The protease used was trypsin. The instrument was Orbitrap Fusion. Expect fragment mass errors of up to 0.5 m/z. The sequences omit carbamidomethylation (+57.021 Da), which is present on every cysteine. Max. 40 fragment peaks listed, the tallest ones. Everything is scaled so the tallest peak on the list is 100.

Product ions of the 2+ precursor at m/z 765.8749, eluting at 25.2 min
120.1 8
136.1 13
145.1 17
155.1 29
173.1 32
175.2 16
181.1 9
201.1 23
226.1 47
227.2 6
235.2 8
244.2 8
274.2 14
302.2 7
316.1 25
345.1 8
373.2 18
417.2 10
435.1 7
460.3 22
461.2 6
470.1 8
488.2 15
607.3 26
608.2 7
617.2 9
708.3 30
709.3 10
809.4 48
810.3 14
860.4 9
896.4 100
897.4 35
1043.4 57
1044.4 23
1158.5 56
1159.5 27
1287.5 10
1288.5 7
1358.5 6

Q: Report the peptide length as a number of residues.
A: 14 residues.

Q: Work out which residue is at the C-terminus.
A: Arginine, R.

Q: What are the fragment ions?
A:
m/z 120.1: immonium F
m/z 145.1: a2
m/z 155.1: b2-H2O
m/z 173.1: b2
m/z 175.2: y1
m/z 226.1: b3-H2O
m/z 244.2: b3
m/z 274.2: y2
m/z 345.1: a4
m/z 373.2: y3 or b4
m/z 460.3: y4
m/z 461.2: y4 isotope
m/z 470.1: b5-H2O
m/z 488.2: b5
m/z 607.3: y5
m/z 608.2: y5 isotope
m/z 617.2: b6-H2O
m/z 708.3: y6
m/z 709.3: y6 isotope
m/z 809.4: y7
m/z 810.3: y7 isotope
m/z 896.4: y8
m/z 897.4: y8 isotope
m/z 1043.4: y9
m/z 1044.4: y9 isotope
m/z 1158.5: y10 or b11
m/z 1287.5: y11
m/z 1288.5: y11 isotope
m/z 1358.5: y12

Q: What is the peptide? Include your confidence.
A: ATAEDFSTTFSVVR, probability 0.99

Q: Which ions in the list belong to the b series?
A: b2, b3 and b5.

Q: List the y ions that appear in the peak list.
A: y1, y2, y4, y5, y6, y7, y8, y9, y11 and y12.